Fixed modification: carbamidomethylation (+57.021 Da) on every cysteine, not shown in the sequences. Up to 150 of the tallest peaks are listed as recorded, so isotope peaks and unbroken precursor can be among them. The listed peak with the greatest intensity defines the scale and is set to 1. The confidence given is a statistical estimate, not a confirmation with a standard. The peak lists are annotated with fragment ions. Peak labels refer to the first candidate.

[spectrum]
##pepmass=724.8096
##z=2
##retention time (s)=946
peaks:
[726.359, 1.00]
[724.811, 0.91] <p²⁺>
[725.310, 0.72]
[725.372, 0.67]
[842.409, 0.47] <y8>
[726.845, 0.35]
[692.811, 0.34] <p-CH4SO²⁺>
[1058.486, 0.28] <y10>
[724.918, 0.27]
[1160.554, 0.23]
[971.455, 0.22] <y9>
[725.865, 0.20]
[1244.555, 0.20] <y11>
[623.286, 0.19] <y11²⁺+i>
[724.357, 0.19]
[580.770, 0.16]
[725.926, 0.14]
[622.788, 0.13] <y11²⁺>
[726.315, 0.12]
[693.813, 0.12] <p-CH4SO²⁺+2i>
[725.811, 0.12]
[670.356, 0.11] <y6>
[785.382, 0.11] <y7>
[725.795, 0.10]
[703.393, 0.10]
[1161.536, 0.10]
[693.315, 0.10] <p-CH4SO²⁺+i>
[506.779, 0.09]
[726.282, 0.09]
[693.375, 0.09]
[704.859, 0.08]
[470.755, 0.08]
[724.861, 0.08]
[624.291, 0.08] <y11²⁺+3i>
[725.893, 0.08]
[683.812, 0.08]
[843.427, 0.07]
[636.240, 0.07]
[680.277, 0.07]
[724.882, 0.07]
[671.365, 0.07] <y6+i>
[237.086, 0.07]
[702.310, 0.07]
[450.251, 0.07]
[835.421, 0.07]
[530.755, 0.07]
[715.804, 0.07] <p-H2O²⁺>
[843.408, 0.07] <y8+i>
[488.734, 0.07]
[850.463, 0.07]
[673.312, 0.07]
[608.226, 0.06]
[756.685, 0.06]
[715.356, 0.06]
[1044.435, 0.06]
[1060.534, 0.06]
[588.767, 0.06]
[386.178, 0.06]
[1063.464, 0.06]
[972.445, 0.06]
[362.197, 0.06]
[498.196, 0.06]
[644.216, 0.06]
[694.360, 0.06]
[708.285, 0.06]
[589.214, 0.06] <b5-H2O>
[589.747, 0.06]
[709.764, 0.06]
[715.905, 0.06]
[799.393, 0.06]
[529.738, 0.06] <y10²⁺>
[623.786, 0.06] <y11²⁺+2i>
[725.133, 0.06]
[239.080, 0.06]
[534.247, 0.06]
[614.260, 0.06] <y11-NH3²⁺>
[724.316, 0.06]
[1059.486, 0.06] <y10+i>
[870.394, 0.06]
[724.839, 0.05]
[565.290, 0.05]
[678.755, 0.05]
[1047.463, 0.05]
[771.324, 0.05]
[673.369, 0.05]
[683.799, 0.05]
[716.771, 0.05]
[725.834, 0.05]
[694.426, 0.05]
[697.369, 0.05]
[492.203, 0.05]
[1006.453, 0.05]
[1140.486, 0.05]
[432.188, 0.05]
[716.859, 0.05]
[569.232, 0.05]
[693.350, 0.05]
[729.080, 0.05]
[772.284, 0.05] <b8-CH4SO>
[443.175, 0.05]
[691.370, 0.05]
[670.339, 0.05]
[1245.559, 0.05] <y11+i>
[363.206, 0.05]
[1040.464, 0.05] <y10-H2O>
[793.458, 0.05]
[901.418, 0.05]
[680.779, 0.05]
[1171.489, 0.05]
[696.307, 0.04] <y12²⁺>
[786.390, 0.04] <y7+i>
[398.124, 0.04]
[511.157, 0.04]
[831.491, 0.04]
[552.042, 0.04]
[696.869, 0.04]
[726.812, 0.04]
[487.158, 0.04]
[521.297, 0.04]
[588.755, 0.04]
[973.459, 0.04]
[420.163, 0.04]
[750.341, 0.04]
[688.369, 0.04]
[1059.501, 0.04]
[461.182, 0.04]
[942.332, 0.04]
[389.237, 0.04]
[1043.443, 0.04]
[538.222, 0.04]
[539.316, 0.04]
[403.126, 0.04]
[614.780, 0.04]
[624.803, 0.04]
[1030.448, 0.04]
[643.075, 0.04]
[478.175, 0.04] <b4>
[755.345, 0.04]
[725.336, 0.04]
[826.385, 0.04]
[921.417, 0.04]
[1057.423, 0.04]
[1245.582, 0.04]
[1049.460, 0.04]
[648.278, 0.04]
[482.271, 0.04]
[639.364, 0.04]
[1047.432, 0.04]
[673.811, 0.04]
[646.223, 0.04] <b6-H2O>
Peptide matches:
1) GM(+15.99)WSEGN(+0.98)GSHTIR	0.98
Modifications: oxidation on M2 and deamidation on N7
Calculated mass: 1447.6150 Da
Error: -7.2 ppm
Intensity explained: 28%
Backbone bonds with an ion: 7 of 12
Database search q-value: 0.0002
Protein match: Staphylococcal nuclease domain-containing protein 1 (SND1, Q7KZF4)
Location: 162-174
Protein's organism: Homo sapiens
Observed mass: 1447.605 Da
Stretches of unproven order: G8-R13

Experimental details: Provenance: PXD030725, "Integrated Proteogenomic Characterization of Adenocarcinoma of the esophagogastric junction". The specimen is from Homo sapiens. Conditions of this sample: material: esophagogastric junction tissue. Protease: trypsin. The instrument in this experiment was autoflex.